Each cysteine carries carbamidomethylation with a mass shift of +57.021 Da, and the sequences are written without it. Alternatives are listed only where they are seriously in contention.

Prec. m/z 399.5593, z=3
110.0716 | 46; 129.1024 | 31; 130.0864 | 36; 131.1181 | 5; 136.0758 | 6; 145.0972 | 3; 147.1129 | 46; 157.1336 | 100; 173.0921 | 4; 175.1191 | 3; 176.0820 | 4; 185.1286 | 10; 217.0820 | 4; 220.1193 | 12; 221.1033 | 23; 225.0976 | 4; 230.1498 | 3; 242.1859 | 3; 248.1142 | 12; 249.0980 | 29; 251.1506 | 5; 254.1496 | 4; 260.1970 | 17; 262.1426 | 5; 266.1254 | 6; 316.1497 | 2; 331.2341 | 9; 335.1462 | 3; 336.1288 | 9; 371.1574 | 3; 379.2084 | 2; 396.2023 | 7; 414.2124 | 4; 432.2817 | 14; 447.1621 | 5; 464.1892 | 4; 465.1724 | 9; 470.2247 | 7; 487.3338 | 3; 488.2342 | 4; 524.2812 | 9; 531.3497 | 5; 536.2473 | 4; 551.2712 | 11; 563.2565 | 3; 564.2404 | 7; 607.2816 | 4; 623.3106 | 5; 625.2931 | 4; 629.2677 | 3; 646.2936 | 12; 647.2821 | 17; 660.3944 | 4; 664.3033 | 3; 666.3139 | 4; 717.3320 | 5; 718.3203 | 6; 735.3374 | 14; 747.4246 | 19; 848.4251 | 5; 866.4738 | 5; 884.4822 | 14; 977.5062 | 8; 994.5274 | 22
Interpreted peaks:
ion	m/z
y(1) +K	147.11
y(2) +I	260.20
y(3) +A	331.23
y(4) +T	432.28
y(5) +V	531.35
y(6) +E	660.39
y(7) +S	747.42
y(8) +H	884.48
b(2) +AI	185.13
b(6)	666.31
y(1)-H2O	129.10
y(1)-NH3	130.09
y(2)-H2O	242.19
y(8)-H2O	866.47
y(9)-H2O	994.53
b(8)-H2O	848.43
a(2)	157.13
int(TA-CO)	145.10
int(TA)	173.09
int(SE)	217.08
int(HS)	225.10
int(QH)	266.13
int(SEV)	316.15
int(IQH)	379.21
immonium H	110.07
Proposed peptides:
1. AIQHSEVTAIK	firm
Mods: none | Formula: C52H89N15O17 | Calculated mass: 1195.6561 Da | Share of listed intensity explained: 59% | Precursor neutral mass: 1195.656 Da | Stretches of unproven order: A1-I2

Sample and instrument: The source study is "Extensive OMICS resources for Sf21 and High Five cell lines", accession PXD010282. Species listed for the study: Spodoptera frugiperda and Trichoplusia ni. Experimental condition: strain: Sf21; material: cells; extract: tryptic peptides, high pH reversed-phase prefractionated; method: MaxQuant Andromeda peak list, HCD FTMS. Enzyme used for proteolysis: trypsin. Where isotope peaks gave a fragment's charge, it was converted to its singly charged m/z.